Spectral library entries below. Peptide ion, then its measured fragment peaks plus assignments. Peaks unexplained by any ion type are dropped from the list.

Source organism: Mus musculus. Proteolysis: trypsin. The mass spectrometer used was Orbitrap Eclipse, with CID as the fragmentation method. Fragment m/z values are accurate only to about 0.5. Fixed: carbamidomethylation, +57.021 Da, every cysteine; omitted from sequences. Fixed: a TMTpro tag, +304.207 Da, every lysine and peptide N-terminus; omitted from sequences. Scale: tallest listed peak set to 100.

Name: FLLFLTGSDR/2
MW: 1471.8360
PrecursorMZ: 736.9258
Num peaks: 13
452.23 53 b1
565.24 52 b2
648.14 37 y6
650.61 20 a3
678.67 42 b3
795.43 67 y7
825.50 95 b4
908.54 60 y8
938.70 52 b5
1021.78 100 y9
1039.68 21 b6
1298.84 33 b9
1299.83 20 b9 M+1
Match probability: 99%

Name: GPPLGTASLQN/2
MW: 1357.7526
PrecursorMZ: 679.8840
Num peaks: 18
261.08 23 y2
362.26 25 b1
374.24 10 y3
461.31 16 y4
532.32 11 y5
633.28 4 y6
669.57 34 b4
671.14 23 precursor-H2O^2+
690.33 5 y7
726.38 7 b5
827.57 15 b6
898.57 47 b7
967.56 14 b8-H2O
985.54 29 b8
997.58 27 y10
1080.65 4 b9-H2O
1098.71 100 b9
1099.79 5 b9 M+1
Match probability: 99%

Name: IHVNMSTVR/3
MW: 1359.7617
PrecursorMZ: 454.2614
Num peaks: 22
175.15 8 y1
278.20 100 b2^2+
327.72 28 b3^2+
375.25 8 y3
384.84 75 b4^2+
390.50 4 a1
403.85 12 y7^2+
418.35 57 b1
419.48 6 b1 M+1
448.57 28 precursor-H2O^3+
462.33 21 y4
463.52 7 y4 M+1
472.37 9 y8^2+
535.50 14 b7-H2O^2+
555.54 68 b2
593.47 53 y5
654.55 4 b3
690.36 6 y6-NH3
707.43 87 y6
708.30 19 y6 M+1
789.52 7 y7-NH3
806.48 23 y7
Match probability: 99%

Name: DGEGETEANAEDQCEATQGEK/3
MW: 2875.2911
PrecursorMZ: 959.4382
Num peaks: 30
451.46 38 y1
580.55 10 y2
637.50 100 y3
638.50 18 y3 M+1
639.82 12 b10^2+
735.50 20 y10^2+
765.50 22 y4
792.21 16 b5
866.54 20 y5
867.49 12 y5 M+1
892.38 8 y13^2+
893.26 23 b6
905.86 15 b14^2+
937.51 11 y6
970.71 11 b15^2+
1005.88 13 b16^2+
1022.51 18 b7
1023.55 11 b7 M+1
1043.00 11 y16^2+
1056.64 34 b17^2+
1093.43 21 b8
1094.35 14 b8 M+1
1207.50 23 b9
1208.61 13 b9 M+1
1213.98 27 b20^2+
1278.54 18 b10
1279.53 18 b10 M+1
1407.54 15 b11
1650.73 12 b13
1651.73 10 b13 M+1
Match probability: 99%